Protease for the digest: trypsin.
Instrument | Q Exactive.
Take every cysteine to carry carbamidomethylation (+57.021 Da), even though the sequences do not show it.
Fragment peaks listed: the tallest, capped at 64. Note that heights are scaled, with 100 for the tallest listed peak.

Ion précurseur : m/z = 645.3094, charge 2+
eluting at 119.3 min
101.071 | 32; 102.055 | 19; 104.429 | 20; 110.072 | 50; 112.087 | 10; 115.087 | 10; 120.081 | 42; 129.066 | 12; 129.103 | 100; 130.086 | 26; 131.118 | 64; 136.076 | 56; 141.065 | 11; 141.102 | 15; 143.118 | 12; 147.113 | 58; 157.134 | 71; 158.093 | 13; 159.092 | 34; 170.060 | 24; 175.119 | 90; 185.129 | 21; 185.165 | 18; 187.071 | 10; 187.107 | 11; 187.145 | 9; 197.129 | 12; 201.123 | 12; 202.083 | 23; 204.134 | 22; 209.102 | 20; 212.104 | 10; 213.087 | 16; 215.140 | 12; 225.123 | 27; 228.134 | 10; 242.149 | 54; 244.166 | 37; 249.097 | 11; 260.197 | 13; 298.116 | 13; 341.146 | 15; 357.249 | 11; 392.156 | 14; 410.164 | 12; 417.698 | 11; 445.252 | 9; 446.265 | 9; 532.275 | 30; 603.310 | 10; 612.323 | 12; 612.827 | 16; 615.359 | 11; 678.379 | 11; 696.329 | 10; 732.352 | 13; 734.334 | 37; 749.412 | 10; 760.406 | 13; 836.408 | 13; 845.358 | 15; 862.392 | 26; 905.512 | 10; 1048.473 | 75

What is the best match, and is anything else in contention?
LQWQSDELDR, 99%

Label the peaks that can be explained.
y1+ 175.119 | y4+ 532.275 | y6+ 734.334 | y7+ 862.392 | y8+ 1048.473 | b2+ 242.149 | y1-NH3+ 158.093 | y7-NH3+ 845.358 | b2-NH3+ 225.123 | imm Q 101.071 | imm E 102.055 | imm R-NH3 112.087 | imm W 159.092

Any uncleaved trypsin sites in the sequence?
Count: 0.

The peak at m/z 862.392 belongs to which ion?
Peak at m/z 862.392, assigned y7+: the last 7 residues (QSDELDR), charge 1+.

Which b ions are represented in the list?
b2.